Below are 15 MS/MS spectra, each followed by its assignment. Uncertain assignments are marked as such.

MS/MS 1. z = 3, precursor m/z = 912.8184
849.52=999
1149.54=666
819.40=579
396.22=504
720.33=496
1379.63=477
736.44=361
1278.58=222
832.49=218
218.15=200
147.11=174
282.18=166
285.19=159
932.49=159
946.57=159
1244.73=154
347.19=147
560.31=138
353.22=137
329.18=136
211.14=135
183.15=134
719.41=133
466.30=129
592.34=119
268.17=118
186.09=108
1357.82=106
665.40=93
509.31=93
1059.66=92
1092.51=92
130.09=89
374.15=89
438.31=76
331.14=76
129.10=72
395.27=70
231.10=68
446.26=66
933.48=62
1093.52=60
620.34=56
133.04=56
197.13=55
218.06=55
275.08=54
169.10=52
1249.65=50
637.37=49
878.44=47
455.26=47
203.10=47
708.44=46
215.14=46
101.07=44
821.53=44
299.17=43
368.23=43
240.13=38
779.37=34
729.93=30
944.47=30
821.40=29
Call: APLAIGNVLPLGQITEGC(cam)IVC(cam)NVEAK
Confidence: 0.99
Could also be: none in contention
Theoretical neutral mass: 2735.4350 Da | Error: -0.6 ppm | Explained intensity: 91% | Stretches of unproven order: A1-P2, G6-N7, G12-Q13
Assigned peaks: 147.11 (y1), 218.15 (y2), 347.19 (y3), 446.26 (y4), 560.31 (y5), 720.33 (y6), 819.40 (y7), 932.49 (y8), 1092.51 (y9), 1149.54 (y10), 1278.58 (y11), 1379.63 (y12), 944.47 (y17++), 169.10 (b2), 282.18 (b3), 353.22 (b4), 466.30 (b5), 637.37 (b7), 736.44 (b8), 849.52 (b9), 946.57 (b10), 1059.66 (b11), 1244.73 (b13), 1357.82 (b14), 129.10 (y1-H2O), 130.09 (y1-NH3), 329.18 (y3-H2O), 620.34 (b7-NH3), 719.41 (b8-NH3), 832.49 (b9-NH3), 438.31 (a5), 708.44 (a8), 183.15 (internal PL-CO), 186.09 (internal GQ), 197.13 (internal IT-H2O), 203.10 (internal TE-CO), 211.14 (internal PL), 215.14 (internal IT), 218.06 (internal GC(cam)), 231.10 (internal TE), 268.17 (internal PLG), 275.08 (internal C(cam)N), 299.17 (internal LGQ), 331.14 (internal GC(cam)I), 374.15 (internal VC(cam)N), 395.27 (internal PLAI), 396.22 (internal PLGQ), 509.31 (internal PLGQI), 101.07 (imm(Q)), 133.04 (imm(C(cam)))

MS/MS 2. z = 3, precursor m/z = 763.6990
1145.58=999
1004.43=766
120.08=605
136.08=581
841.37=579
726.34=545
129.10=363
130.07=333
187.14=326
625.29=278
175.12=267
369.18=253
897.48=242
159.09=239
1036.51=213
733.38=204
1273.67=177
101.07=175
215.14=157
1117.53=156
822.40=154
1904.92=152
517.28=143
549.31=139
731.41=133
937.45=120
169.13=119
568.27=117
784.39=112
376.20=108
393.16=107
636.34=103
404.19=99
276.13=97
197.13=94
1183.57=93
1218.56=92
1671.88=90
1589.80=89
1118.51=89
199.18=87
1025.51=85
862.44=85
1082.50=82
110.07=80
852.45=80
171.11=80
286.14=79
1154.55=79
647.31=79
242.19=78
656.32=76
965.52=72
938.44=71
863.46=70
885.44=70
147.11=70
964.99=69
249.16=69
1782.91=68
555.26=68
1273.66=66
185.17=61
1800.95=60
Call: IGFAGAPVGDWTLYDTGYTER
Confidence: 0.99
Could also be: none in contention
Theoretical neutral mass: 2288.0750 Da | Error: +0.1 ppm | Explained intensity: 50% | Stretches of unproven order: I1-G2, F3-A6, P7-D10, Y18-E20
Assigned peaks: 175.12 (y1), 568.27 (y4), 625.29 (y5), 726.34 (y6), 841.37 (y7), 1004.43 (y8), 1117.53 (y9), 1218.56 (y10), 171.11 (b2), 517.28 (b6), 885.44 (b10), 1154.55 (b12-H2O), 169.13 (internal PV-CO), 187.14 (internal TL-CO), 197.13 (internal PV), 215.14 (internal TL), 276.13 (internal GFA), 369.18 (internal PVGD), 555.26 (internal PVGDW), 120.08 (imm(F)), 136.08 (imm(Y)), 159.09 (imm(W))

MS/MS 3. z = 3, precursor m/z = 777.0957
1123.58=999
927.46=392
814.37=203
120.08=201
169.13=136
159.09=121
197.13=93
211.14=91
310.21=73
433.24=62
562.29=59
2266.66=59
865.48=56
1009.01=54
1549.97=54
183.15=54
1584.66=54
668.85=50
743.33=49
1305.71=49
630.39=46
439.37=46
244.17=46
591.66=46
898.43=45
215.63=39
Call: VAIQEAAVTPLLPVLAYEFER
Confidence: 0.60
Could also be: none in contention
Assigned peaks: 743.33 (y5), 814.37 (y6), 927.46 (y7), 1123.58 (y9), 562.29 (y9++), 865.48 (b9-H2O), 169.13 (internal PV-CO), 183.15 (internal PL-CO), 197.13 (internal PV), 211.14 (internal PL), 310.21 (internal LPV), 120.08 (imm(F))

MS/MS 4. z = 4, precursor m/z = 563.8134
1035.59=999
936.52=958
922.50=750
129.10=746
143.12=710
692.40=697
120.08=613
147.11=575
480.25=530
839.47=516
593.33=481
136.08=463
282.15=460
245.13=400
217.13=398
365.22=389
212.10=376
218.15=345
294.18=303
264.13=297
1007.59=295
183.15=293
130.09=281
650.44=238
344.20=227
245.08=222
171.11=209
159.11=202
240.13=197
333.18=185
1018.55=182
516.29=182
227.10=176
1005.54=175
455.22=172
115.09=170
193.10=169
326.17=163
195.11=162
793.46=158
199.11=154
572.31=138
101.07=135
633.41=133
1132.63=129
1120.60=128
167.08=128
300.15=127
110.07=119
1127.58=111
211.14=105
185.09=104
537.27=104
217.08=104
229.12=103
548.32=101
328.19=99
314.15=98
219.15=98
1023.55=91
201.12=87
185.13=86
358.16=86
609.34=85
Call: KKPNPLDELPPSPFVLDAFK
Confidence: 0.99
Could also be: none in contention
Theoretical neutral mass: 2251.2253 Da | Error: -0.3 ppm | Explained intensity: 76% | Stretches of unproven order: P3-D7
Assigned peaks: 147.11 (y1), 294.18 (y2), 365.22 (y3), 480.25 (y4), 593.33 (y5), 692.40 (y6), 839.47 (y7), 936.52 (y8), 1023.55 (y9), 1120.60 (y10), 609.34 (y11++), 129.10 (b2++), 793.46 (b7), 922.50 (b8), 1035.59 (b9), 1132.63 (b10), 130.09 (y1-NH3), 1005.54 (y9-H2O), 548.32 (b5-NH3), 1018.55 (b9-NH3), 1007.59 (a9), 167.08 (internal PS-H2O), 183.15 (internal PL-CO), 185.09 (internal PS), 195.11 (internal PP), 201.12 (internal LD-CO), 211.14 (internal PL), 212.10 (internal PN), 217.08 (internal DE-CO), 217.13 (internal PF-CO), 229.12 (internal LD), 245.08 (internal DE), 245.13 (internal PF), 264.13 (internal PPS-H2O), 282.15 (internal PPS), 300.15 (internal LDA), 326.17 (internal PLD), 328.19 (internal VLD), 344.20 (internal PFV), 358.16 (internal LDE), 455.22 (internal PLDE), 537.27 (internal PNPLD), 572.31 (internal PFVLD), 120.08 (imm(F))

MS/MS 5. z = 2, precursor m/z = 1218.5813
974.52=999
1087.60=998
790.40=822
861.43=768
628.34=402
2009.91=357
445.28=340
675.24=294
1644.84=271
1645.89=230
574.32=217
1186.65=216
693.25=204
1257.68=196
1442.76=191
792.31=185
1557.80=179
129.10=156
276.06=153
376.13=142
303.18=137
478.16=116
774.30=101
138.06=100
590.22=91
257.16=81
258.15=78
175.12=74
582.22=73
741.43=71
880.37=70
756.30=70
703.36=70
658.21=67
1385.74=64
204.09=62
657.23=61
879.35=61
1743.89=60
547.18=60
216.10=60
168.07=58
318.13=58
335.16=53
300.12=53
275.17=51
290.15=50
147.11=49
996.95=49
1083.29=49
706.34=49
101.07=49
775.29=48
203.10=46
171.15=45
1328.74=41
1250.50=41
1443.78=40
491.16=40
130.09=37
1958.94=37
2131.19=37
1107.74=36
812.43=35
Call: TTDC(cam)SQVSDGGAAVILASEEGLQK
Confidence: 0.99
Could also be: none in contention
Theoretical neutral mass: 2435.1486 Da | Error: -0.2 ppm | Explained intensity: 76% | Stretches of unproven order: S5-Q6, G21-L22
Assigned peaks: 147.11 (y1), 275.17 (y2), 445.28 (y4), 574.32 (y5), 703.36 (y6), 790.40 (y7), 861.43 (y8), 974.52 (y9), 1087.60 (y10), 1186.65 (y11), 1257.68 (y12), 1328.74 (y13), 1385.74 (y14), 1442.76 (y15), 1557.80 (y16), 1644.84 (y17), 1743.89 (y18), 203.10 (b2), 318.13 (b3), 478.16 (b4), 693.25 (b6), 792.31 (b7), 879.35 (b8), 1250.50 (b13), 129.10 (y1-H2O), 130.09 (y1-NH3), 257.16 (y2-H2O), 258.15 (y2-NH3), 300.12 (b3-H2O), 547.18 (b5-H2O), 675.24 (b6-H2O), 774.30 (b7-H2O), 775.29 (b7-NH3), 216.10 (internal SQ), 276.06 (internal DC(cam)), 376.13 (internal C(cam)SQ), 491.16 (internal DC(cam)SQ), 101.07 (imm(Q))

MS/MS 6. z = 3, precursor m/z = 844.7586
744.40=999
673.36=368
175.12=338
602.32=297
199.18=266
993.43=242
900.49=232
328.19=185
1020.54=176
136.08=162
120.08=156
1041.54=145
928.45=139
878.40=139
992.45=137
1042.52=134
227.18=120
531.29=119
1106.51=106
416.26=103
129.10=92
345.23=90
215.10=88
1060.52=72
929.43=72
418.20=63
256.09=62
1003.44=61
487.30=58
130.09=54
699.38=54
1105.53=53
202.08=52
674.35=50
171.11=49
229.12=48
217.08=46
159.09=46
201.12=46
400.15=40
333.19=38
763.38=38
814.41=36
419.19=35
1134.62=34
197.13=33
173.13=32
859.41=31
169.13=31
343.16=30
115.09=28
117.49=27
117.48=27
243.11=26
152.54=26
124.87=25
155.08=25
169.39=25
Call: IIEEGPVFGVDASIINDM(ox)EAAAVR
Confidence: 0.90
Could also be: none in contention
Theoretical neutral mass: 2531.2578 Da | Error: -1.5 ppm | Explained intensity: 28% | Stretches of unproven order: E3-I14, M18-E19, A22-V23
Assigned peaks: 175.12 (y1), 345.23 (y3), 416.26 (y4), 487.30 (y5), 763.38 (y7), 878.40 (y8), 992.45 (y9), 1105.53 (y10), 227.18 (b2), 699.38 (y7-CH4SO), 928.45 (y9-CH4SO), 199.18 (a2), 343.16 (internal IND), 419.19 (internal FGVD), 120.08 (imm(F))

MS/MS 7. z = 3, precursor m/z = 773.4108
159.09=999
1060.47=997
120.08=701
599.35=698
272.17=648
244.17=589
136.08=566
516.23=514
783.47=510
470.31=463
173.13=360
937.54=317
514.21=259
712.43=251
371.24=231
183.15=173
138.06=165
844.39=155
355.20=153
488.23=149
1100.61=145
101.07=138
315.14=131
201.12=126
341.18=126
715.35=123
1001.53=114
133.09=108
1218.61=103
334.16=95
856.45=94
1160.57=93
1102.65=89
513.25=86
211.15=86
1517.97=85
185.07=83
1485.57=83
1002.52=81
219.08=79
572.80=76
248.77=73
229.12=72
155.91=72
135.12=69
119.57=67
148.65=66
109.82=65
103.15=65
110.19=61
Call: SITGVQQAAYQAVAM(ox)ALEVVPR
Confidence: 0.90
Could also be: none in contention
Theoretical neutral mass: 2317.2100 Da | Error: +0.2 ppm | Explained intensity: 42% | Stretches of unproven order: S1-I2, T3-A9, Y10-A12, A14-M15, P21-R22
Assigned peaks: 272.17 (y2), 371.24 (y3), 470.31 (y4), 599.35 (y5), 712.43 (y6), 783.47 (y7), 1001.53 (y9), 1100.61 (y10), 201.12 (b2), 856.45 (b9), 1218.61 (b12), 937.54 (y9-CH4SO), 341.18 (b4-H2O), 173.13 (a2), 101.07 (imm(Q)), 136.08 (imm(Y))

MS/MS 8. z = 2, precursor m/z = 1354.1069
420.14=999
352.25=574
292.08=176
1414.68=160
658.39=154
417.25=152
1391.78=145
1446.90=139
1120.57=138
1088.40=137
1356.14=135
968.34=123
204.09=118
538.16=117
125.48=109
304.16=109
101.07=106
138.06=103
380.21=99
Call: C(cam)MQMLESGSYESIASDLM(ox)QLIER
Confidence: 0.90
Could also be: none in contention
Theoretical neutral mass: 2706.2009 Da | Error: -0.6 ppm | Explained intensity: 48% | Stretches of unproven order: C1-M2, M4-A14, S15-M18, Q19-L20, E22-R23
Assigned peaks: 304.16 (y2), 417.25 (y3), 658.39 (y5), 1120.57 (y9), 292.08 (b2), 420.14 (b3), 101.07 (imm(Q))

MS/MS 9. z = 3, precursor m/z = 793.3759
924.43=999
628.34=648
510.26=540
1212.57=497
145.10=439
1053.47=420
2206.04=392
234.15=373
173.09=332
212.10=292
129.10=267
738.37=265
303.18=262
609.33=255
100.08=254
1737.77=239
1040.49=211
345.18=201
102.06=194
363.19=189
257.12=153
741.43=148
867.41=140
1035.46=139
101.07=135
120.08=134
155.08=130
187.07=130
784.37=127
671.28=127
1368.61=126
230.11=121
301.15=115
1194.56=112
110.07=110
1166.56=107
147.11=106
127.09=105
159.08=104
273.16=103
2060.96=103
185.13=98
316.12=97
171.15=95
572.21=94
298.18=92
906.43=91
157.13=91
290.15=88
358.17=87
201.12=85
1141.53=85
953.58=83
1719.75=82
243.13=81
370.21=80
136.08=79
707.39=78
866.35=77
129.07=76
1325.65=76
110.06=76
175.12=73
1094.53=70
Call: ATGAQIVHTMSDLEGEEVFESK
Confidence: 0.99
Could also be: none in contention
Theoretical neutral mass: 2377.1108 Da | Error: -2.1 ppm | Explained intensity: 74% | Stretches of unproven order: A1-T2, Q5-V7, H8-M10, S11-D12
Assigned peaks: 147.11 (y1), 234.15 (y2), 363.19 (y3), 510.26 (y4), 609.33 (y5), 738.37 (y6), 867.41 (y7), 924.43 (y8), 1053.47 (y9), 1166.56 (y10), 1368.61 (y12), 1737.77 (y15), 2206.04 (y20), 173.09 (b2), 230.11 (b3), 301.15 (b4), 1212.57 (b12), 1325.65 (b13), 129.10 (y1-H2O), 345.18 (y3-H2O), 906.43 (y8-H2O), 1035.46 (y9-H2O), 1719.75 (y15-H2O), 2060.96 (y18-NH3), 1094.53 (y20-H2O++), 155.08 (b2-H2O), 212.10 (b3-H2O), 1194.56 (b12-H2O), 145.10 (a2), 273.16 (a4), 129.07 (internal GA), 159.08 (internal TG), 187.07 (internal EG), 243.13 (internal LE), 257.12 (internal GAQ), 316.12 (internal EGE), 358.17 (internal TGAQ), 370.21 (internal GAQI), 101.07 (imm(Q)), 102.06 (imm(E)), 110.07 (imm(H)), 120.08 (imm(F))

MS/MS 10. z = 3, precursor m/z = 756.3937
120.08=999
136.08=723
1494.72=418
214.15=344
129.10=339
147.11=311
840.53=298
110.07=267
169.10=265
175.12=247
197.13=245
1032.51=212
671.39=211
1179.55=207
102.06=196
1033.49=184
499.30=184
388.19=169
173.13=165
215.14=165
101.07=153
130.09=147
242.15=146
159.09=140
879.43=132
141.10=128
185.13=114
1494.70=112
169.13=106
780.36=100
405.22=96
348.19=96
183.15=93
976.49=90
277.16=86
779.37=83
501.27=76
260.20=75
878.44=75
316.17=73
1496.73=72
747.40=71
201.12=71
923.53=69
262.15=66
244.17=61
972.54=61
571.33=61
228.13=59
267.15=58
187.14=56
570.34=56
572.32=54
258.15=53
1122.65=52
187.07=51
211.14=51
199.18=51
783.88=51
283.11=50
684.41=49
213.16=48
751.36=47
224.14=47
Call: QLYLALAPAFFGGFNMHELK
Confidence: 0.90
Could also be: none in contention
Theoretical neutral mass: 2266.1609 Da | Error: -0.7 ppm | Explained intensity: 61% | Stretches of unproven order: Q1-L2, L4-A7, P8-F10, G12-E18
Assigned peaks: 147.11 (y1), 260.20 (y2), 1032.51 (y9), 1179.55 (y10), 1494.72 (y13), 242.15 (b2), 405.22 (b3), 129.10 (y1-H2O), 130.09 (y1-NH3), 224.14 (b2-H2O), 388.19 (b3-NH3), 501.27 (b4-NH3), 571.33 (b5-H2O), 684.41 (b6-H2O), 923.53 (b9-H2O), 101.07 (a1), 214.15 (a2), 141.10 (internal AP-CO), 169.10 (internal AP), 185.13 (internal LA), 277.16 (internal LY), 316.17 (internal PAF), 348.19 (internal YLA), 102.06 (imm(E)), 110.07 (imm(H)), 120.08 (imm(F)), 136.08 (imm(Y))

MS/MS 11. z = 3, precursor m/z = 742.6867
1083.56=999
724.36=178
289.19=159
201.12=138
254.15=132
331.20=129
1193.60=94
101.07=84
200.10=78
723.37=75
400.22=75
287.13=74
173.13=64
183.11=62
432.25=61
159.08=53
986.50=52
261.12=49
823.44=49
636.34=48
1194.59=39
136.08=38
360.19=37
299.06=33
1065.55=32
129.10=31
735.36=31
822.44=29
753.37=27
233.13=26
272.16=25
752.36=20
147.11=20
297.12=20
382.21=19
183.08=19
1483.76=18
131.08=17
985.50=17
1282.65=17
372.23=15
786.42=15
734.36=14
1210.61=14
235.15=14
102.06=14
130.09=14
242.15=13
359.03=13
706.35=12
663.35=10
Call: MKELGVGAIEEDTEPTDTYK
Confidence: 0.60
Could also be: none in contention
Assigned peaks: 147.11 (y1), 724.36 (y6), 786.42 (b8), 129.10 (y1-H2O), 130.09 (y1-NH3), 706.35 (y6-H2O), 102.06 (imm(E)), 136.08 (imm(Y))

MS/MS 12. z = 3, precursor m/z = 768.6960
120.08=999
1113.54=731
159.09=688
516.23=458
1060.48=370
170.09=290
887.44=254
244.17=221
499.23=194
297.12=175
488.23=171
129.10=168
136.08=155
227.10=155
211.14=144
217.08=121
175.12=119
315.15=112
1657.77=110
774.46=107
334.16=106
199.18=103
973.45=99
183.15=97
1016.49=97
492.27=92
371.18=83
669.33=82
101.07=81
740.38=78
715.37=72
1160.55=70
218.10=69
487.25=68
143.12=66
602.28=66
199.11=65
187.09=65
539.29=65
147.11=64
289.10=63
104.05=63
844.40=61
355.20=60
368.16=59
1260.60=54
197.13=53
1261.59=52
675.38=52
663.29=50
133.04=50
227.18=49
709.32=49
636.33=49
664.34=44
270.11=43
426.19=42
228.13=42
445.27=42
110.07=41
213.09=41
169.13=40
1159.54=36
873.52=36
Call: NMPVDNLLM(ox)FPEFATYVMR
Confidence: 0.70
Could also be: NM(ox)PVDNLLMFPEFATYVMR (0.20)
Assigned peaks, taking the likeliest candidate: 175.12 (y1), 669.33 (y5), 740.38 (y6), 887.44 (y7), 1016.49 (y8), 1113.54 (y9), 1260.60 (y10), 218.10 (a2), 315.15 (a3), 426.19 (internal PVDN), 709.32 (internal PEFATY), 104.05 (imm(M)), 120.08 (imm(F)), 136.08 (imm(Y))

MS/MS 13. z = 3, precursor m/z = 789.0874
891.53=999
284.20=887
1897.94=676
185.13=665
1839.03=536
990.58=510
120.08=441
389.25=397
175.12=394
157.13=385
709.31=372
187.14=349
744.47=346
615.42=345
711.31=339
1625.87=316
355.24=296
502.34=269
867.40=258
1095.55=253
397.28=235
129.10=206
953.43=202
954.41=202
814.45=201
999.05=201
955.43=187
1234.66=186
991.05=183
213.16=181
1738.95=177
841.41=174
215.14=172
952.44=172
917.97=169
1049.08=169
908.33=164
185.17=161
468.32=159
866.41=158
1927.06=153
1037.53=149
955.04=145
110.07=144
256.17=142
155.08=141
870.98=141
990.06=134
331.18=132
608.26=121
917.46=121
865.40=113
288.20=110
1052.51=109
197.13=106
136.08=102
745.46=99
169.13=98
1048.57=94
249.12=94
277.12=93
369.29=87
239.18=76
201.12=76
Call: AIVIAPGGFGTM(ox)DEVFELLTLR
Confidence: 0.98
Could also be: none in contention
Theoretical neutral mass: 2364.2399 Da | Error: +0.2 ppm | Explained intensity: 51% | Stretches of unproven order: A1-I2, P6-M12, D13-V15
Assigned peaks: 175.12 (y1), 288.20 (y2), 389.25 (y3), 502.34 (y4), 615.42 (y5), 744.47 (y6), 891.53 (y7), 1234.66 (y10), 1897.94 (y17), 185.13 (b2), 284.20 (b3), 397.28 (b4), 468.32 (b5), 157.13 (a2), 369.29 (a4), 155.08 (internal PG), 185.17 (internal IV-CO), 187.14 (internal LT-CO), 197.13 (internal LT-H2O), 213.16 (internal IV), 215.14 (internal LT), 249.12 (internal FE-CO), 277.12 (internal FE), 120.08 (imm(F))

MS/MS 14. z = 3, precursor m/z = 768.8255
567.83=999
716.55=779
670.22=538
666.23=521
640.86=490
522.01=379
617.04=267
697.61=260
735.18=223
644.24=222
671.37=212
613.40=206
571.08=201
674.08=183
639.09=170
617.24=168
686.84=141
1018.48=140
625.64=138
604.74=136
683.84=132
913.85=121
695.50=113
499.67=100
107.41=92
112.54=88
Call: no reliable match

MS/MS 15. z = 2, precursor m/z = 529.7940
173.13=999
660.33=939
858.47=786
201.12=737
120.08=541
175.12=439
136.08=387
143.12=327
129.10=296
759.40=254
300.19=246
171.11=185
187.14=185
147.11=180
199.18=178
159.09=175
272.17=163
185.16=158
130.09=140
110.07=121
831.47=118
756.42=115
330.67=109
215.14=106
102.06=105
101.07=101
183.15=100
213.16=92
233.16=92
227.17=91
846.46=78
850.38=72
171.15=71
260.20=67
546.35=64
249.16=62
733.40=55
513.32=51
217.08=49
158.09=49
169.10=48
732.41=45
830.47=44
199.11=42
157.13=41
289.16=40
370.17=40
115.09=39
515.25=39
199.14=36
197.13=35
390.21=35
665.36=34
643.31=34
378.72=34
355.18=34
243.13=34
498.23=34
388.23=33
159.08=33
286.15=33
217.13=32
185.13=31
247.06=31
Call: TVVVPAWMR
Confidence: 0.60
Could also be: none in contention
Assigned peaks: 175.12 (y1), 660.33 (y5), 330.67 (y5++), 759.40 (y6), 858.47 (y7), 201.12 (b2), 300.19 (b3), 158.09 (y1-NH3), 643.31 (y5-NH3), 173.13 (a2), 169.10 (internal PA), 171.15 (internal VV-CO), 197.13 (internal VP), 199.14 (internal VV), 355.18 (internal PAW), 159.09 (imm(W))

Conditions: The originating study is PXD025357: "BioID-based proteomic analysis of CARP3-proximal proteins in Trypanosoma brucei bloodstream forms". Organism(s): Trypanosoma brucei. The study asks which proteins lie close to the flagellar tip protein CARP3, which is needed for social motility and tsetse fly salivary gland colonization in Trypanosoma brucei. Proteolysis: trypsin. Acquisition instrument: Q Exactive. Peaks come from MaxQuant's processed lists, in which most multiply charged fragments are given as 1+.